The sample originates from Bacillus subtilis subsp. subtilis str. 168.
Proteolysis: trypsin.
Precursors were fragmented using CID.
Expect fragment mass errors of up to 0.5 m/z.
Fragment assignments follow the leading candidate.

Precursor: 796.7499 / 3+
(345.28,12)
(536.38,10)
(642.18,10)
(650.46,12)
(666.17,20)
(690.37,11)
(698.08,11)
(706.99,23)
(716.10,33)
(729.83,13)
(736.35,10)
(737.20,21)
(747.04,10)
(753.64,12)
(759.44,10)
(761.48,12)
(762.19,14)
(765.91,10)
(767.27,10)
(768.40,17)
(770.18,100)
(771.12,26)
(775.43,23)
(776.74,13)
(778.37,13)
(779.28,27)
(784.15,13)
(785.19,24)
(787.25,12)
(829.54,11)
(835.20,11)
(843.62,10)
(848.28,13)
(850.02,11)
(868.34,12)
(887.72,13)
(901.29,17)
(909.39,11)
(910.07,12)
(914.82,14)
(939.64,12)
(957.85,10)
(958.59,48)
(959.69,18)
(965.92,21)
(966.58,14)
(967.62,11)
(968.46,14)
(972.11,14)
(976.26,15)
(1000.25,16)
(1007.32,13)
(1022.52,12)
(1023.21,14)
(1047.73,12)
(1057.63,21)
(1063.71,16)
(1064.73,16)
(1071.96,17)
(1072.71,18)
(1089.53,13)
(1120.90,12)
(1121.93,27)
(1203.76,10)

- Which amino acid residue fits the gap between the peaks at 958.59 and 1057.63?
  Here the gap is 99.04, a match for valine (V) with its residue mass of 99.07.

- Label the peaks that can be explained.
    345.28 y3
  829.54 y7
  958.59 y8
  1057.63 y9
  650.46 y11^2
  850.02 y15^2
  914.82 y16^2
  1007.32 y18^2
  1063.71 y19^2
  690.37 b6
  848.28 b8
  1089.53 b10
  716.10 b13^2
  909.39 b16^2
  965.92 b17^2
  1022.52 b18^2
  1071.96 b19^2
  1121.93 b20^2
  759.44 b7-H2O
  706.99 y12^2 or b13-H2O^2
  959.69 y8 M+1

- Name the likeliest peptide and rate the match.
  FDIANESAQLNQVEEELIVVK
How sure: 99%

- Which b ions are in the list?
  b6, b8, b10, b13, b16, b17, b18, b19 and b20.

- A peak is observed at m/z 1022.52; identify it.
  m/z 1022.52 represents b18^2, namely the first 18 residues (FDIANESAQLNQVEEELI), charge 2+.

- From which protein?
  ATP synthase subunit delta (atpH, P37811), residues 15 to 35.